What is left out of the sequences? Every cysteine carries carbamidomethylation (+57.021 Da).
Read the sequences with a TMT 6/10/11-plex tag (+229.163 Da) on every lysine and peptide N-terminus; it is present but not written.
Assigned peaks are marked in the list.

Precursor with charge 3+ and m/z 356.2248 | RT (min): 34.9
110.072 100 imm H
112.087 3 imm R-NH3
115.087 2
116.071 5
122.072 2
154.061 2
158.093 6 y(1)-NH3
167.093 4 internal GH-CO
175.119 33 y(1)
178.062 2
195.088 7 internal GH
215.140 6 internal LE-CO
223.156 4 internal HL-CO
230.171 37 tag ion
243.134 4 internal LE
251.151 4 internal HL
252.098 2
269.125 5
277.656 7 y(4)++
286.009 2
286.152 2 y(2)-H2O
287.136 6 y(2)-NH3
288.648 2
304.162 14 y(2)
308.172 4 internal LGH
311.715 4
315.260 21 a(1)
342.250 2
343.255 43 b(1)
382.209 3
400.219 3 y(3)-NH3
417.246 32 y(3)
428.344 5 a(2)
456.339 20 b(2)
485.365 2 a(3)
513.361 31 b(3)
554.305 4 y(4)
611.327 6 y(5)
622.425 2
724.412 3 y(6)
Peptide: LLGHLER, probability 75% or LIGHLER, probability 25%
Precursor neutral mass: 1065.653 Da

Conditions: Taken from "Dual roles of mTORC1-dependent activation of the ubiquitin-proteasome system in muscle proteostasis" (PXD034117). Sampled organism(s): Mus musculus. The protease used was trypsin. The peptides were measured on Q Exactive HF.